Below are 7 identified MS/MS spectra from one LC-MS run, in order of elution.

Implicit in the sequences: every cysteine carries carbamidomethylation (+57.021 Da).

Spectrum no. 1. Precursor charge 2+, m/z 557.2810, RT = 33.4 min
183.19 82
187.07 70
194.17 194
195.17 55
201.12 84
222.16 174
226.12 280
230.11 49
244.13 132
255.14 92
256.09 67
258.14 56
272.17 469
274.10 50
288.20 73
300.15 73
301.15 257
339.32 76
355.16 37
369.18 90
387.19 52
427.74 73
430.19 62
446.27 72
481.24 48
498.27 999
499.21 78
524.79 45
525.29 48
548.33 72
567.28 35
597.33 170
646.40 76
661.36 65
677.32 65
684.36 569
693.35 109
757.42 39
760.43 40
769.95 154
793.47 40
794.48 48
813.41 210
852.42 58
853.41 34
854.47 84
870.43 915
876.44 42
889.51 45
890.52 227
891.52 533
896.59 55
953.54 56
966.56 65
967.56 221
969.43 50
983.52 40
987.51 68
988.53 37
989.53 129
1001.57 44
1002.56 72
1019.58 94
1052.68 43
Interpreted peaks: 272.17 -> y2 +PR, 498.27 -> y4 +PE, 597.33 -> y5 +V, 684.36 -> y6 +S, 813.41 -> y7 +E, 870.43 -> y8 +G, 983.52 -> y9 +I, 244.13 -> b2 +[Carbamyl]-SI, 301.15 -> b3 +G, 430.19 -> b4 +E, 255.14 -> y2-NH3, 481.24 -> y4-NH3, 852.42 -> y8-H2O, 226.12 -> b2-H2O, 499.21 -> b5-H2O, 187.07 -> int GE, 256.09 -> int GES-H2O, 274.10 -> int GES, 300.15 -> int IGE, 387.19 -> int IGES
Best match: [Carbamyl]-SIGESVPEPR [99%]
Molecular formula: C46H76N14O18 | Bond coverage: 7 of 9 | Order not fixed by the main ion series: P7-E8, P9-R10

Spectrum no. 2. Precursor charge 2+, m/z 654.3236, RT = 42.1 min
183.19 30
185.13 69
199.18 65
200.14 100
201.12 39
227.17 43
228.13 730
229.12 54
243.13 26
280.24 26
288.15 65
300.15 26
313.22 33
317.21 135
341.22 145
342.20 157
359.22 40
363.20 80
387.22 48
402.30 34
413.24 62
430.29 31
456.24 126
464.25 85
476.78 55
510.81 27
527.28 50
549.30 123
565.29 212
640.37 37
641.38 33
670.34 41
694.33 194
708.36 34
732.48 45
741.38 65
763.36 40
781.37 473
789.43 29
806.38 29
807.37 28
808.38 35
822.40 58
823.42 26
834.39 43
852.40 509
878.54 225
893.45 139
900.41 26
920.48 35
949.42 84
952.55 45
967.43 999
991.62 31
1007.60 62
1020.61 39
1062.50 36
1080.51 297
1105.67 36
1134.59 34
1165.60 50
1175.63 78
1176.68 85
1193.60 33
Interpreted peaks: 363.20 -> y3 +STR, 464.25 -> y4 +T, 565.29 -> y5 +T, 694.33 -> y6 +E, 781.37 -> y7 +S, 852.40 -> y8 +A, 967.43 -> y9 +D, 1080.51 -> y10 +L, 1193.60 -> y11 +L, 228.13 -> b2 +[Carbamyl]-AL, 341.22 -> b3 +L, 456.24 -> b4 +D, 527.28 -> b5 +A, 763.36 -> y7-H2O, 834.39 -> y8-H2O, 949.42 -> y9-H2O, 1062.50 -> y10-H2O, 200.14 -> a2, 313.22 -> a3, 199.18 -> int LL-CO, 201.12 -> int LD-CO, 227.17 -> int LL, 229.12 -> int LD, 300.15 -> int LDA, 342.20 -> int LLD, 413.24 -> int LLDA
Best match: [Carbamyl]-ALLDASETTSTR [99%]
Molecular formula: C52H90N16O23 | Bond coverage: 9 of 11 | Order not fixed by the main ion series: S10-R12

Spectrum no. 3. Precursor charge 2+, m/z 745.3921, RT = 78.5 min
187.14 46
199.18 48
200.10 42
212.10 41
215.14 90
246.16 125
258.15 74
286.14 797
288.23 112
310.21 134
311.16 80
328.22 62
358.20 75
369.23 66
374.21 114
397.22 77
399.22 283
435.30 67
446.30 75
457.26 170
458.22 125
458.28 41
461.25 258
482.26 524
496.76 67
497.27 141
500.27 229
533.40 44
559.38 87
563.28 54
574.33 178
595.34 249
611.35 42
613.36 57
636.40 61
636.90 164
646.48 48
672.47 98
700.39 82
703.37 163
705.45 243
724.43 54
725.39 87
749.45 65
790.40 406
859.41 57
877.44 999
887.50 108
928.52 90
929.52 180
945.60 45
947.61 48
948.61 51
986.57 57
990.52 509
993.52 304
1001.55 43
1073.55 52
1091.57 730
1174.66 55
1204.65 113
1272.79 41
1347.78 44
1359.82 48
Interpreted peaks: 246.16 -> y2 +AR, 374.21 -> y3 +Q, 461.25 -> y4 +S, 574.33 -> y5 +L, 703.37 -> y6 +E, 790.40 -> y7 +S, 877.44 -> y8 +S, 990.52 -> y9 +L, 1091.57 -> y10 +T, 1204.65 -> y11 +L, 286.14 -> b2 +[Carbamyl]-Q[Deamidated]L, 399.22 -> b3 +L, 500.27 -> b4 +T, 613.36 -> b5 +L, 700.39 -> b6 +S, 1073.55 -> y10-H2O, 482.26 -> b4-H2O, 595.34 -> b5-H2O, 258.15 -> a2, 187.14 -> int LT-CO, 200.10 -> int QA, 215.14 -> int LT, 310.21 -> int LLT-H2O, 328.22 -> int LLT
Best match: [Carbamyl]-Q[Deamidated]LLTLSSELSQAR [99%]
Molecular formula: C62H108N18O24 | Bond coverage: 10 of 12 | Order not fixed by the main ion series: Q1-L2, A12-R13

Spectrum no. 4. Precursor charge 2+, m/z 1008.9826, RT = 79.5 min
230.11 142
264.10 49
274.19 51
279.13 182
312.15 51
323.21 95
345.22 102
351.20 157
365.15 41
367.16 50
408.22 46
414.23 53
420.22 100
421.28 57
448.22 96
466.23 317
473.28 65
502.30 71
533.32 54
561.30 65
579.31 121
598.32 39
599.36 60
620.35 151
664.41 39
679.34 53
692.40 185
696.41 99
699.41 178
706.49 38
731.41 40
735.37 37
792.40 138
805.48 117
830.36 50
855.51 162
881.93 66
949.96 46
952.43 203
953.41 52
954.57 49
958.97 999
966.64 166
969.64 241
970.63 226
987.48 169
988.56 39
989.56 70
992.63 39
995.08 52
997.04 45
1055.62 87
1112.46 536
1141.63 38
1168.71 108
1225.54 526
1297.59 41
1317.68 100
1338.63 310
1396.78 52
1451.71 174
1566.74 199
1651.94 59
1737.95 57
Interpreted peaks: 274.19 -> y2 +VR, 345.22 -> y3 +A, 473.28 -> y4 +Q, 620.35 -> y5 +F, 735.37 -> y6 +D, 792.40 -> y7 +G, 952.43 -> y8 +C, 1112.46 -> y9 +C, 1225.54 -> y10 +L, 1338.63 -> y11 +L, 1451.71 -> y12 +L, 1566.74 -> y13 +D, 881.93 -> y15++ +PV, 958.97 -> y17++ +PG, 679.34 -> b7, 949.96 -> y17-H2O++, 312.15 -> int PVD, 351.20 -> int PGPV, 466.23 -> int PGPVD, 579.31 -> int PGPVDL
Best match: [Carbamyl]-GPGPVDLLLCCGDFQAVR [99%]
Molecular formula: C86H137N25O27S2 | Bond coverage: 14 of 17 | Order not fixed by the main ion series: P2-G3, P4-V5, V17-R18

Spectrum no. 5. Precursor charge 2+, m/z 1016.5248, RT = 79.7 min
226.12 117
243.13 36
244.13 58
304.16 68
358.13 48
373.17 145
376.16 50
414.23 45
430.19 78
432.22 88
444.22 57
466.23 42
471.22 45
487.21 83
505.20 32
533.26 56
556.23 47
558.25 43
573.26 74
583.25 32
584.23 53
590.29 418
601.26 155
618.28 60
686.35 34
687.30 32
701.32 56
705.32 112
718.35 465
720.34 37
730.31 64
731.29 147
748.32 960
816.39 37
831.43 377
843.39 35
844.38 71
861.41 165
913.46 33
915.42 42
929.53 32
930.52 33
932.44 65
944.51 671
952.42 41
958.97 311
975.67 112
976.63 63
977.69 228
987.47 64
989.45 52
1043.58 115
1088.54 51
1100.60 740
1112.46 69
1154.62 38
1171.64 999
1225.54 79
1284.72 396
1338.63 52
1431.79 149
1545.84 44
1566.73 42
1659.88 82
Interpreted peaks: 304.16 -> y2 +ER, 432.22 -> y3 +Q, 533.26 -> y4 +T, 590.29 -> y5 +G, 718.35 -> y6 +Q, 831.43 -> y7 +I, 944.51 -> y8 +L, 1043.58 -> y9 +V, 1100.60 -> y10 +G, 1171.64 -> y11 +A, 1284.72 -> y12 +I, 1431.79 -> y13 +F, 1545.84 -> y14 +N, 1659.88 -> y16 +GG, 244.13 -> b2 +[Carbamyl]-SL, 373.17 -> b3 +E, 430.19 -> b4 +G, 487.21 -> b5 +G, 601.26 -> b6 +N, 748.32 -> b7 +F, 861.41 -> b8 +I, 932.44 -> b9 +A, 1088.54 -> b11 +GV, 573.26 -> y5-NH3, 701.32 -> y6-NH3, 226.12 -> b2-H2O, 583.25 -> b6-H2O, 584.23 -> b6-NH3, 730.31 -> b7-H2O, 731.29 -> b7-NH3, 843.39 -> b8-H2O, 844.38 -> b8-NH3, 915.42 -> b9-NH3, 243.13 -> int LE, 358.13 -> int EGGN, 376.16 -> int GGNF
Best match: [Carbamyl]-SLEGGNFIAGVLIQGTQER [99%]
Molecular formula: C87H142N26O30 | Bond coverage: 16 of 18 | Order not fixed by the main ion series: S1-L2, E18-R19

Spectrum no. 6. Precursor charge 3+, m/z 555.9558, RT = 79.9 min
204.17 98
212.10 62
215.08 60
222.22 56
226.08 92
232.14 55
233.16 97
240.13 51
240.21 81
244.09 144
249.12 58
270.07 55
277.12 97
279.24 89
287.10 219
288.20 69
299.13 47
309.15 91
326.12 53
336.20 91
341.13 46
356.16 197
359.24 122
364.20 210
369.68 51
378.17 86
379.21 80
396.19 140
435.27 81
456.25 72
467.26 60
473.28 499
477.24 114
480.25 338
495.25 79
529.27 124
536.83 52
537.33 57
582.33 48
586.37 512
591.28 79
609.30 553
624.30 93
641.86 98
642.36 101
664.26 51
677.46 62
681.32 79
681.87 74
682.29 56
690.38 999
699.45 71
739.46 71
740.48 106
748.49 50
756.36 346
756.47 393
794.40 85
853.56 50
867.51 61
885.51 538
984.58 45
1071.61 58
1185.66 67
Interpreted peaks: 288.20 -> y2 +LR, 359.24 -> y3 +A, 473.28 -> y4 +N, 586.37 -> y5 +L, 699.45 -> y6 +L, 756.47 -> y7 +G, 885.51 -> y8 +E, 984.58 -> y9 +V, 1071.61 -> y10 +S, 1185.66 -> y11 +N, 641.86 -> y12++ +P, 690.38 -> y13++ +P, 287.10 -> b2 +[Carbamyl]-DQ, 456.25 -> y4-NH3, 867.51 -> y8-H2O, 681.87 -> y13-NH3++, 270.07 -> b2-NH3, 664.26 -> b6-H2O, 212.10 -> int PN, 299.13 -> int PNS, 309.15 -> int PPN, 396.19 -> int PPNS, 495.25 -> int PPNSV, 624.30 -> int PPNSVE, 642.36 -> y12++ M+1
Best match: [Carbamyl]-DQPPNSVEGLLNALR [99%]
Molecular formula: C70H116N22O25 | Bond coverage: 12 of 14 | Order not fixed by the main ion series: D1-Q2, L14-R15

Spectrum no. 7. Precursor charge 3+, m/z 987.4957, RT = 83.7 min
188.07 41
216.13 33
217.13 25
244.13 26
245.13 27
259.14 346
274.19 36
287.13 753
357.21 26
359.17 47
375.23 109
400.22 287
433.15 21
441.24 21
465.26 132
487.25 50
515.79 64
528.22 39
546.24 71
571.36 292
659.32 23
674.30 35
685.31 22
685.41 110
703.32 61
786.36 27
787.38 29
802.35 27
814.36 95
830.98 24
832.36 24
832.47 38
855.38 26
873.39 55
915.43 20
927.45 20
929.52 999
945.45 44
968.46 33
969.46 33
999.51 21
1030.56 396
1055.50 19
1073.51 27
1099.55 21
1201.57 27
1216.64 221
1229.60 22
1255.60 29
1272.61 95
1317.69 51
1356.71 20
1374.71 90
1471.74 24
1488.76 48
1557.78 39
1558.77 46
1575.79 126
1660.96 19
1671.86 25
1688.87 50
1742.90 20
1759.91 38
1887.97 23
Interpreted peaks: 274.19 -> y2 +VR, 375.23 -> y3 +T, 571.36 -> y5 +PV, 832.47 -> y7 +FN, 929.52 -> y8 +P, 465.26 -> y8++, 1030.56 -> y9 +T, 515.79 -> y9++, 1216.64 -> y10 +W, 1317.69 -> y11 +T, 1374.71 -> y12 +G, 1488.76 -> y13 +N, 1575.79 -> y14 +S, 1688.87 -> y15 +L, 1759.91 -> y16 +A, 1887.97 -> y17 +Q, 188.07 -> b2 +[Carbamyl]-SG, 287.13 -> b3 +V, 400.22 -> b4 +I, 487.25 -> b5 +S, 703.32 -> b7 +DT, 945.45 -> b9 +EL, 1073.51 -> b10 +Q, 1201.57 -> b11 +Q, 1272.61 -> b12 +A, 1356.71 -> y12-H2O, 1557.78 -> y14-H2O, 1558.77 -> y14-NH3, 1671.86 -> y15-NH3, 1742.90 -> y16-NH3, 999.51 -> y18-H2O++, 685.31 -> b7-H2O, 814.36 -> b8-H2O, 1055.50 -> b10-H2O, 259.14 -> a3, 217.13 -> int PF-CO, 245.13 -> int PF, 357.21 -> int GVIS, 359.17 -> int PFN, 433.15 -> int SDTE, 441.24 -> int LQQA
Best match: [Carbamyl]-SGVISDTELQQALSNGTWTPFNPVTVR [99%]
Molecular formula: C129H202N36O44 | Bond coverage: 20 of 26 | Order not fixed by the main ion series: S1-G2, D6-T7, E8-L9, F21-N22, P23-V24, V26-R27

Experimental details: Material from Homo sapiens was analysed. Proteins were proteolysed with trypsin. Peptide fragmentation: HCD.